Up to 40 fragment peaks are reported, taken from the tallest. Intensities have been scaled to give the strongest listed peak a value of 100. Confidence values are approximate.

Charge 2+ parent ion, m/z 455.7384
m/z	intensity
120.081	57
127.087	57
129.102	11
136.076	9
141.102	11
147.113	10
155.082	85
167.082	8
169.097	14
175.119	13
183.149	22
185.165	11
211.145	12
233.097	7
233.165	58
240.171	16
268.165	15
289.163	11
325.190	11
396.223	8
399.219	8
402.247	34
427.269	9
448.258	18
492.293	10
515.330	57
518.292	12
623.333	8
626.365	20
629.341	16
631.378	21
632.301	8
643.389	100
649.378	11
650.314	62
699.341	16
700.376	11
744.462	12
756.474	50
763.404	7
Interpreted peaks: Imm-F 120.081; y1-H2O 129.102; y1 147.113; a2 233.165; y4 448.258; y6-H2O 632.301; y6 650.314; y7 763.404
Match: FISN(+0.98)GPFK
Confidence in the match: moderate, 80%
Precursor neutral mass: 909.462 Da

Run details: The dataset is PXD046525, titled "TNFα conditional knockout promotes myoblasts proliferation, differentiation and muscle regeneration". The sample was taken from Mus musculus. Sample conditions: material: primary myoblasts; genotype: floxed control (Tnf flox); time: 2 days differentiation; extract: cytoplasmic protein fraction. Protease used: trypsin. The instrument was Orbitrap Exploris 480, and the fragmentation method was HCD.